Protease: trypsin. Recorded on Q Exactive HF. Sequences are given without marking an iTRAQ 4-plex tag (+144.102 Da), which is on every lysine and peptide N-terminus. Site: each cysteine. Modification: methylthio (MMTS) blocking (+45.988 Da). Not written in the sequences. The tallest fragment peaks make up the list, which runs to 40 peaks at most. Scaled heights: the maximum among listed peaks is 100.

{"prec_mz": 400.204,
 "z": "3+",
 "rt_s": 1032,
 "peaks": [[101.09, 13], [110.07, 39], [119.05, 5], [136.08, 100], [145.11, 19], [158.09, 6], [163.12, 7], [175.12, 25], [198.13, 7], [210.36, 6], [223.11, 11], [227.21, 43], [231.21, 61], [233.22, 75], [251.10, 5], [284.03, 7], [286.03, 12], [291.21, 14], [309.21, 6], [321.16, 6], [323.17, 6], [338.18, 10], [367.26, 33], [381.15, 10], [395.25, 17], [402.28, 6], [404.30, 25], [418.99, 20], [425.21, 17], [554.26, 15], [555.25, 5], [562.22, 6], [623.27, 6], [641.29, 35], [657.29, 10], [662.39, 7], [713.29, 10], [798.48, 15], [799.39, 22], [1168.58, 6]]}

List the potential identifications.
LHYSESYR [near certain, 99%]

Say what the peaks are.
imm(H) at 110.07, imm(Y) at 136.08, whole tag at 145.11, y1-NH3 at 158.09, y1 at 175.12, b2++ at 198.13, int(YS-CO) at 223.11, int(YS) at 251.10, y2-NH3 at 321.16, b4++ at 323.17, y2 at 338.18, a2 at 367.26, b2 at 395.25, y3 at 425.21, y4 at 554.26, y5-H2O at 623.27, y5 at 641.29

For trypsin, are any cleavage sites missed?
No, none.

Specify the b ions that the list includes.
b2 and b4.

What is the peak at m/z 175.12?
The peak at m/z 175.12 is the ion y1, which here means the last residue (R), charge 1+.